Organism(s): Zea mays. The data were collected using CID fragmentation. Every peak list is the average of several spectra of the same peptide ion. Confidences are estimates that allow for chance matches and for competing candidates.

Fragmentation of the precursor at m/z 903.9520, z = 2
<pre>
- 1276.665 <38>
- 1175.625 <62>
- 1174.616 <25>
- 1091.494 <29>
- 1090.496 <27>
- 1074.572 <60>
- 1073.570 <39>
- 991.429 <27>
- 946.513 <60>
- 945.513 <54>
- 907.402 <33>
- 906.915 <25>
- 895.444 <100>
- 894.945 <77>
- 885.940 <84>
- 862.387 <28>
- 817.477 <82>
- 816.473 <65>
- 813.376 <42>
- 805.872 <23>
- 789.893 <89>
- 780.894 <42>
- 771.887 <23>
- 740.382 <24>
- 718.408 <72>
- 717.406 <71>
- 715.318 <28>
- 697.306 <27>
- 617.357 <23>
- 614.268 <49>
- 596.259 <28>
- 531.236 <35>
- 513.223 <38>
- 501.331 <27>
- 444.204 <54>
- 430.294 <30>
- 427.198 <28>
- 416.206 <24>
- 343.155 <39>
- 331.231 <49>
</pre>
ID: DLGGTSTTQ[+0.9840]EVTDAVIAK (prob. 99%)
Elemental formula: C75H127N19O32 | Monoisotopic mass: 1805.8895 Da | Matched intensity: 67% | Bond coverage: 12 of 17 | Residues whose order the peaks leave open: D1-L2, T12-D13, I16-K18
Identified fragments: {"331.23": "y3", "430.29": "y4", "501.33": "y5", "717.41": "y7", "816.47": "y8", "945.51": "y9", "1074.57": "y10", "1175.63": "y11", "1276.67": "y12", "789.89": "y16++", "343.16": "b4", "444.20": "b5", "531.24": "b6", "862.39": "b9", "991.43": "b10", "1090.50": "b11", "780.89": "y16-H2O++", "513.22": "b6-H2O", "614.27": "b7-H2O", "715.32": "b8-H2O", "416.21": "a5", "894.95": "p-H2O++", "895.44": "p-NH3++", "946.51": "y9 M+1", "1091.49": "b11 M+1"}